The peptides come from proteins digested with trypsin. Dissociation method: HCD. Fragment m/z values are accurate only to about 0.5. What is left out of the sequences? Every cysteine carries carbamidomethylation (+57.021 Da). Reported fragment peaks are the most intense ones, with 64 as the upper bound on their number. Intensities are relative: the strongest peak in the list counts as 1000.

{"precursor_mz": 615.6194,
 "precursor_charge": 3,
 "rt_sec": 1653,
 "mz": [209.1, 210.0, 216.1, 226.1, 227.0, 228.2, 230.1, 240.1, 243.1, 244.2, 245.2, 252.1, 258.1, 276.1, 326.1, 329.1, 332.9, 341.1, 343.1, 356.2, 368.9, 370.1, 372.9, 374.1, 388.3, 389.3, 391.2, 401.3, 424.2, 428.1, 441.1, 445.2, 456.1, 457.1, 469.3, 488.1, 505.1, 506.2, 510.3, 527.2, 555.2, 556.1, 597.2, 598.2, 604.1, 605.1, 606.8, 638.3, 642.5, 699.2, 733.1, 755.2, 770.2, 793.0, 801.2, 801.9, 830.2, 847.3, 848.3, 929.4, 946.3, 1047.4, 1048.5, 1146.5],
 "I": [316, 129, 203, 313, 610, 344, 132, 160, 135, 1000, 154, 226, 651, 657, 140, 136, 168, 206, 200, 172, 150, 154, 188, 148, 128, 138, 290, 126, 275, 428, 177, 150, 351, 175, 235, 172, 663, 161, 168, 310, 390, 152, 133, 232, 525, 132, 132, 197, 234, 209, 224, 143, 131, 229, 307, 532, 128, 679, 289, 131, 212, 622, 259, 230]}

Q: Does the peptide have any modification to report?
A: None to report.

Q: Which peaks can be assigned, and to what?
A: 216.1 is a2, 227.0 is b2-NH3, 258.1 is y2-H2O, 276.1 is y2, 391.2 is y3, 424.2 is y7 2+, 441.1 is b8-H2O 2+, 505.1 is y4, 506.2 is y4 13C, 604.1 is y5, 605.1 is y5 13C, 642.5 is y11 2+, 699.2 is b6 or y12 2+, 801.9 is y14 2+, 847.3 is y7, 848.3 is y7 13C, 929.4 is y8-NH3, 946.3 is y8, 1047.4 is y9, 1048.5 is y9 13C, 1146.5 is y10

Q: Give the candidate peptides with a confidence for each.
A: DQGFNHVTVNEVNDEK
P(correct): 0.99

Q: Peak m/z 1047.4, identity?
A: m/z 1047.4: y9, the last 9 residues (TVNEVNDEK), charge 1+.

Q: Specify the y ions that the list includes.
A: y2, y3, y4, y5, y7, y8, y9, y10, y11 and y14.

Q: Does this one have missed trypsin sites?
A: No missed sites.

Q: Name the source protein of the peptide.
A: Serine/threonine-protein kinase PrkC (prkC, O34507), residues 448 to 463.